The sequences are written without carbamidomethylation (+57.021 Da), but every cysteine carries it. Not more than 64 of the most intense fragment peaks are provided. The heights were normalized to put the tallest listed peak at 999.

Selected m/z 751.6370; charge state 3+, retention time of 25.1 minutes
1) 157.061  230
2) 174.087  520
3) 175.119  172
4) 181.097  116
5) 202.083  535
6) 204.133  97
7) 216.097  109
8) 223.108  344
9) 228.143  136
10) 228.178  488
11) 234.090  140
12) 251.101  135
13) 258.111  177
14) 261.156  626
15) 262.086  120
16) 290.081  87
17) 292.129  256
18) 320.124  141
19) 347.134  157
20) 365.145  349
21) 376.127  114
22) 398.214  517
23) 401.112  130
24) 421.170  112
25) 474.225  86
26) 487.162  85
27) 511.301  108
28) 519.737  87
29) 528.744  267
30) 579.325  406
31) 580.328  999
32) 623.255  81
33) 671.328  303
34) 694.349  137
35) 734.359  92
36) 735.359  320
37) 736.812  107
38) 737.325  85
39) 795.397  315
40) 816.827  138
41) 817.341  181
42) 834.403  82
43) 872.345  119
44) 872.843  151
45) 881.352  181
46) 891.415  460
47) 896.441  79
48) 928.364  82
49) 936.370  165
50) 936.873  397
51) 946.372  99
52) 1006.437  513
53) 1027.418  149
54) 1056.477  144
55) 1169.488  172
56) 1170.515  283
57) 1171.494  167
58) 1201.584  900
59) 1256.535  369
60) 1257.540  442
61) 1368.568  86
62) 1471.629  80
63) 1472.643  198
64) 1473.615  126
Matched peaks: 261.156 [y3], 202.083 [b2], 174.087 [a2], 398.214 [y4], 1006.437 [y9], 891.415 [y8], 1257.540 [y11 13C], 1256.535 [y11], 365.145 [b3], 671.328 [y6], 1169.488 [y10], 936.370 [y16-NH3++], 347.134 [b3-H2O], 872.843 [y15-NH3++ 13C], 872.345 [y15-NH3++], 376.127 [internal-CSQ], 421.170 [internal-YQE], 511.301 [y5], 204.133 [y2], 834.403 [y7], 1471.629 [y13]
Likeliest peptide: NSYQECSQSYDGYCLHGGK (high, 99%)
Mods: only the fixed ones
Formula: C93H133N27O35S2
Calculated mass: 2251.8899 Da
Precursor error: -0.3 ppm
Intensity explained: 40%
Cleavages seen: 13 of 18
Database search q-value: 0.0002
Precursor neutral mass: 2251.889 Da
Order taken from the database: N1-S2, Q4-C6, S7-Q8, G18-K19

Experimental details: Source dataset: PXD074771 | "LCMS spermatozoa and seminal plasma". The sample originates from Equus caballus. Conditions of this sample: material: seminal plasma. Enzyme: trypsin. Spectra from Q Exactive HF, fragmentation method HCD.